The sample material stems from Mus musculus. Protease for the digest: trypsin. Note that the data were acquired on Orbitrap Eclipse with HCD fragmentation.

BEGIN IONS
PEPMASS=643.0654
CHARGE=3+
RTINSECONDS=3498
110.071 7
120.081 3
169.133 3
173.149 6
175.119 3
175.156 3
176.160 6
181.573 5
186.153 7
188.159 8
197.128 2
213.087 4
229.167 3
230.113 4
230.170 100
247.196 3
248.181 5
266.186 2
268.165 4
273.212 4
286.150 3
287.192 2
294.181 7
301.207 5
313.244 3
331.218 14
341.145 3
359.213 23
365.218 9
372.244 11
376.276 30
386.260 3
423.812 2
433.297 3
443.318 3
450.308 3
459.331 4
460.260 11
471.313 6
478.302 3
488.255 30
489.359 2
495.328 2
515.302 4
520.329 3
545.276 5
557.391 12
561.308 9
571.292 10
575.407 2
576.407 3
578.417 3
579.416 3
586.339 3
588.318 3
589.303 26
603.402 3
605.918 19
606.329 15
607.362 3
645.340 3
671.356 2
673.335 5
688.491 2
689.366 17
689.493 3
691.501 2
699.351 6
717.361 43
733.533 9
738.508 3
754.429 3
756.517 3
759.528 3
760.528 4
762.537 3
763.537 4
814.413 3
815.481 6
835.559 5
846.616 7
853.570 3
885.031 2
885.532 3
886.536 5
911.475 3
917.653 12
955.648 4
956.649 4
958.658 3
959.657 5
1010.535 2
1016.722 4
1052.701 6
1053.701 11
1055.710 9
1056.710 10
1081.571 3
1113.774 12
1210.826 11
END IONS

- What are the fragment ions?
  169.133,int. PV-28
197.128,int. PV
230.113,int. TQ
230.170,intact tag
268.165,int. PVA
294.181,int. PPV
331.218,a1
359.213,b1
365.218,int. PPVA
376.276,y1
423.812,y3^2+
459.331,y4^2+
460.260,a2
478.302,int. PPVAL
488.255,b2
557.391,y6^2+
561.308,a3
571.292,b3-18
589.303,b3
605.918,y7^2+
689.366,a4
699.351,b4-18
717.361,b4
733.533,y2
738.508,int. PVALK(tmt)
814.413,b5
835.559,int. PPVALK(tmt)
846.616,y3
911.475,b6
917.653,y4
1010.535,b7
1016.722,y5
1081.571,b8
1113.774,y6
1210.826,y7

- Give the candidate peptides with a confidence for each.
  {"(tmt)-EETQPPVALK(tmt)K(tmt)": "confident, 99%"}
Another precursor seems to contribute: (tmt)-GVEAARDNMFSGSK(tmt), charge 3, m/z 643.01; its peaks: b2 386.260, b3 515.302, y3 520.329, b4 586.339, y4 607.362, y5 754.429